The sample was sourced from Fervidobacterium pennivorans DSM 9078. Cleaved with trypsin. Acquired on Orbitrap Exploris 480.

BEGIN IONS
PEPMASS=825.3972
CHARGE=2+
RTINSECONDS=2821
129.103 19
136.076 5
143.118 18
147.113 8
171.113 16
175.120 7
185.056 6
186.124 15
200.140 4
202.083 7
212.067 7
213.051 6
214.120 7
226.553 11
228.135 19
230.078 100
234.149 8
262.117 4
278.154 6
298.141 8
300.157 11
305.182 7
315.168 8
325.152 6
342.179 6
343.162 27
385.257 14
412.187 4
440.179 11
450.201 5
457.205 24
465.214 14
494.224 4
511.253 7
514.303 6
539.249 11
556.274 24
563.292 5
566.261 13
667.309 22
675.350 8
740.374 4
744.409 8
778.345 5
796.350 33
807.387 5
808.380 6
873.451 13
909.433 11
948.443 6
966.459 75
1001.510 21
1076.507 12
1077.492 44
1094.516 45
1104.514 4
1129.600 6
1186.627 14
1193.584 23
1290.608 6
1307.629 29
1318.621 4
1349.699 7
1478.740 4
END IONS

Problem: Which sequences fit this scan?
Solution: DNINVQGIETTC[+57.0215]ASK [near certain, 99%]

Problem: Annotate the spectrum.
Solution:
y1: 147.11
y2: 234.15
y3: 305.18
y4: 465.21
y5: 566.26
y6: 667.31
y7: 796.35
y8: 909.43
y9: 966.46
y10: 1094.52
y11: 1193.58
y12: 1307.63
b2: 230.08
b3: 343.16
b4: 457.21
b5: 556.27
y1-H2O: 129.10
y7-H2O: 778.35
y9-H2O: 948.44
y10-H2O: 1076.51
y10-NH3: 1077.49
y12-NH3: 1290.61
b2-H2O: 212.07
b2-NH3: 213.05
b3-H2O: 325.15
b4-NH3: 440.18
b5-NH3: 539.25
a2: 202.08
a3: 315.17
internal GI-CO: 143.12
internal GI: 171.11
internal NV-CO: 186.12
internal NI-CO: 200.14
internal NV: 214.12
internal NI: 228.14
internal GIE: 300.16
internal NIN: 342.18

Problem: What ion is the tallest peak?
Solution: Peak at m/z 230.078, assigned b2: the first 2 residues (DN), charge 1+.

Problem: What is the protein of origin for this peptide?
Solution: Glutamyl-tRNA(Gln) amidotransferase subunit A (gatA, H9UEJ7), residues 66 to 80.